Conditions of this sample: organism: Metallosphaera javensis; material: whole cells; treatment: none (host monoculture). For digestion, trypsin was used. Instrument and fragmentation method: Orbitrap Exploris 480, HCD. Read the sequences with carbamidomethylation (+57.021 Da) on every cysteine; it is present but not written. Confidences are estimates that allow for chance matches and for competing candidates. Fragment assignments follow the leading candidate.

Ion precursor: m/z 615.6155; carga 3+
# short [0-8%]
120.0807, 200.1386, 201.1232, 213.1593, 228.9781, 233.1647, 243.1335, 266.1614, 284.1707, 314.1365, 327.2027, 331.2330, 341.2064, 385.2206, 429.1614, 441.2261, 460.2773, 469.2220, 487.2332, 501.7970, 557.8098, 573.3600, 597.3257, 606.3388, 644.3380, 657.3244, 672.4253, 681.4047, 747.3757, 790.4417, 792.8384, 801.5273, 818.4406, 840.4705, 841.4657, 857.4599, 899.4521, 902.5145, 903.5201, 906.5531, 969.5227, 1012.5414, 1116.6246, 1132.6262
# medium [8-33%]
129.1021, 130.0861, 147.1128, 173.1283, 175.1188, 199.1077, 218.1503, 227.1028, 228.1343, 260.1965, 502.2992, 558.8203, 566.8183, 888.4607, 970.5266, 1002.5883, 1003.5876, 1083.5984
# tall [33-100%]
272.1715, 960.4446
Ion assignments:
- 147.1128: y1 +K
- 747.3757: y6
- 792.8384: y15^2
- 129.1021: y1-H2O
- 130.0861: y1-NH3
- 233.1647: a2
- 120.0807: immonium F
Candidate sequences: {"LFGTSGSSVDM[+15.9949]AEDREK": "60%"}
Neutral mass: 1843.825 Da
Apparently also in the isolation window: PESDKVIELAK [z=2] - y2 218.1503, b2 227.1028, b3 314.1365, y3 331.2330, b4 429.1614, y4 460.2773, y5 573.3600, y6 672.4253, y9 1002.5883